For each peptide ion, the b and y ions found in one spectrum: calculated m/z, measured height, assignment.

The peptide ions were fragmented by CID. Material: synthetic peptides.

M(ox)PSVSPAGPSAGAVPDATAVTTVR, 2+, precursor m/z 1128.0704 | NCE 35
332.127 <1> "b3",
375.235 <1> "y3",
431.196 <1> "b4",
476.283 <6> "y4",
518.228 <6> "b5",
575.351 <2> "y5",
615.281 <1> "b6",
629.344 <1> "y13^2",
646.388 <4> "y6",
664.862 <1> "y14^2",
686.318 <4> "b7",
708.378 <4> "y15^2",
743.339 <4> "b8",
747.436 <4> "y7",
756.904 <1> "y16^2",
785.415 <2> "y17^2",
818.473 <14> "y8",
840.392 <1> "b9",
869.460 <43> "y19^2",
927.424 <2> "b10",
933.500 <2> "y9",
962.510 <8> "y21^2",
998.461 <7> "b11",
1006.026 <14> "y22^2",
1030.553 <100> "y10",
1054.553 <3> "y23^2",
1055.483 <3> "b12",
1129.621 <2> "y11",
1200.658 <5> "y12",
1225.588 <33> "b14",
1257.680 <25> "y13",
1322.641 <1> "b15",
1328.717 <7> "y14",
1415.749 <2> "y15",
1437.668 <4> "b16",
1508.705 <1> "b17",
1512.802 <21> "y16",
1569.823 <18> "y17",
1609.753 <2> "b18",
1640.860 <2> "y18",
1680.790 <1> "b19",
1737.913 <34> "y19",
1779.858 <4> "b20",
1824.945 <16> "y20",
1880.906 <1> "b21",
1924.013 <2> "y21",
1981.953 <1> "b22"

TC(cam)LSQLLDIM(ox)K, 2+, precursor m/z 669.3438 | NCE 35
262.086 <23> "b2",
294.148 <11> "y2",
318.175 <1> "y5^2",
374.717 <1> "y6^2",
375.170 <14> "b3",
407.232 <17> "y3",
438.747 <1> "y7^2",
462.202 <6> "b4",
482.263 <1> "y8^2",
522.259 <100> "y4",
538.805 <3> "y9^2",
590.260 <8> "b5",
618.820 <5> "y10^2",
635.343 <44> "y5",
703.344 <18> "b6",
748.427 <32> "y6",
816.428 <38> "b7",
876.486 <14> "y7",
931.455 <15> "b8",
963.518 <63> "y8",
1044.539 <8> "b9",
1076.602 <50> "y9",
1191.575 <9> "b10",
1236.633 <1> "y10"

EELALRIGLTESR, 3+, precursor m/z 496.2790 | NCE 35
175.119 <1> "y1",
196.100 <1> "y3^2",
246.624 <5> "y4^2",
259.092 <3> "b2",
262.151 <17> "y2",
303.166 <2> "y5^2",
331.677 <1> "y6^2",
356.703 <1> "b6^2",
372.177 <1> "b3",
388.219 <4> "y7^2",
391.194 <11> "y3",
413.245 <1> "b7^2",
441.756 <1> "b8^2",
443.214 <1> "b4",
466.270 <100> "y8^2",
492.241 <5> "y4",
522.812 <54> "y9^2",
548.822 <1> "b10^2",
556.298 <1> "b5",
558.330 <42> "y10^2",
605.325 <11> "y5",
613.343 <2> "b11^2",
614.872 <25> "y11^2",
656.859 <1> "b12^2",
662.347 <15> "y6",
679.394 <1> "y12^2",
712.399 <1> "b6",
775.431 <4> "y7",
825.483 <1> "b7",
882.504 <1> "b8",
931.532 <1> "y8",
995.588 <1> "b9",
1096.636 <1> "b10"

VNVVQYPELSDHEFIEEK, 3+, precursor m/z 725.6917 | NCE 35
214.119 <4> "b2",
276.155 <2> "y2",
313.187 <10> "b3",
333.179 <1> "y5^2",
397.700 <1> "y6^2",
405.198 <1> "y3",
412.255 <5> "b4",
466.230 <1> "y7^2",
518.282 <3> "y4",
540.314 <5> "b5",
665.350 <2> "y5",
688.322 <9> "y11^2",
691.341 <5> "b12^2",
703.377 <14> "b6",
736.849 <14> "y12^2",
755.862 <1> "b13^2",
794.393 <1> "y6",
800.430 <3> "b7",
818.380 <51> "y13^2",
829.396 <2> "b14^2",
882.410 <59> "y14^2",
885.938 <1> "b15^2",
929.473 <1> "b8",
931.944 <100> "y15^2",
950.460 <4> "b16^2",
981.478 <61> "y16^2",
1014.981 <1> "b17^2",
1038.500 <8> "y17^2",
1042.557 <1> "b9",
1046.479 <1> "y8",
1129.589 <1> "b10",
1133.511 <1> "y9",
1244.616 <1> "b11",
1246.595 <1> "y10",
1375.638 <1> "y11",
1472.690 <1> "y12",
1635.754 <1> "y13",
1763.812 <1> "y14",
1770.870 <1> "b15"

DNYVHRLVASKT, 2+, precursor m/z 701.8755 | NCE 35
230.077 <6> "b2",
248.160 <2> "y2",
309.695 <1> "y6^2",
335.193 <4> "y3",
387.745 <1> "y7^2",
393.140 <12> "b3",
393.188 <12> "b6^2",
406.230 <9> "y4",
449.730 <5> "b7^2",
456.275 <1> "y8^2",
492.209 <3> "b4",
499.264 <7> "b8^2",
505.298 <5> "y5",
505.809 <5> "y9^2",
534.783 <12> "b9^2",
578.299 <16> "b10^2",
587.341 <6> "y10^2",
618.382 <3> "y6",
629.268 <7> "b5",
642.346 <100> "b11^2",
644.362 <35> "y11^2",
774.483 <11> "y7",
785.369 <8> "b6",
898.453 <8> "b7",
911.542 <20> "y8",
997.521 <43> "b8",
1010.611 <6> "y9",
1068.558 <30> "b9",
1155.591 <7> "b10",
1173.674 <1> "y10",
1283.686 <1> "b11",
1287.717 <1> "y11"

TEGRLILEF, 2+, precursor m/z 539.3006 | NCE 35
166.086 <15> "y1",
231.098 <19> "b2",
279.156 <1> "b5^2",
288.119 <1> "b3",
295.129 <14> "y2",
335.698 <1> "b6^2",
392.240 <5> "b7^2",
395.745 <1> "y6^2",
408.213 <24> "y3",
424.255 <1> "y7^2",
444.220 <4> "b4",
456.761 <100> "b8^2",
488.777 <3> "y8^2",
521.297 <20> "y4",
557.304 <6> "b5",
634.381 <2> "y5",
670.388 <55> "b6",
783.472 <66> "b7",
790.482 <1> "y6",
847.504 <25> "y7",
912.515 <50> "b8",
976.546 <1> "y8"